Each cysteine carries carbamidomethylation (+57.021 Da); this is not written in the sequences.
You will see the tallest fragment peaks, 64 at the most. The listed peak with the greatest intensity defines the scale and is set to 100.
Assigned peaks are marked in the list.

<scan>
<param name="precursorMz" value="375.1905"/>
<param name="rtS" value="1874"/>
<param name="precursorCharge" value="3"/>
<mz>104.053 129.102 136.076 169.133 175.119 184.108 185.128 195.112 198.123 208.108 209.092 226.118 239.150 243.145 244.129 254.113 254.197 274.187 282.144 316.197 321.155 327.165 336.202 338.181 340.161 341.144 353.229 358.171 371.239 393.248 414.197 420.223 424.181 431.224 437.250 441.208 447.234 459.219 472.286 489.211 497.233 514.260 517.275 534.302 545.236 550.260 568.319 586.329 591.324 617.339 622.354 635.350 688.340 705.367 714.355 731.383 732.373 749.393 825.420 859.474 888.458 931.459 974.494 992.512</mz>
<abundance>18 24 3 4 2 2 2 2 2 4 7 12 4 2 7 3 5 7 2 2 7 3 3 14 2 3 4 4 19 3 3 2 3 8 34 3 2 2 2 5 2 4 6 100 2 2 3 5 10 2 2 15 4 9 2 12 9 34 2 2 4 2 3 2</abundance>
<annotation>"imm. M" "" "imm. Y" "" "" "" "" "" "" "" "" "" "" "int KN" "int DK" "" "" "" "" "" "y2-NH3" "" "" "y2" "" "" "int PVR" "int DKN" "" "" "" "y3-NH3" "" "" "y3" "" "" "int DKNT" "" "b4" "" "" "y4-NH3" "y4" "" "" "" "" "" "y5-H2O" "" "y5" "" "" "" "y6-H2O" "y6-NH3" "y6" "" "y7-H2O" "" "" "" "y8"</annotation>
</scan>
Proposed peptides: {"MDKNTPVRY": "99%"}
Calculated mass: 1122.5492 Da; Precursor error: +0.4 ppm; Bonds covered: 6 of 8; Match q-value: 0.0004; Protein match: Eukaryotic translation initiation factor 3 subunit M (EIF3M, Q7L2H7); Residues whose order the peaks leave open: D2-K3, R8-Y9

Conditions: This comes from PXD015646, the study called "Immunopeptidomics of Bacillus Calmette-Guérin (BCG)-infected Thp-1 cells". Experimental condition: organism: Homo sapiens infected with Mycobacterium bovis BCG; strain: THP-1; material: macrophage-like cells (PMA-differentiated); treatment: infection with BCG-GFP; extract: HLA class I-bound peptides (W6/32 immunoprecipitation); fraction: pooled odd HPLC fractions. No digest: the peptides were measured without adding a protease. MS instrument: Orbitrap Fusion Lumos.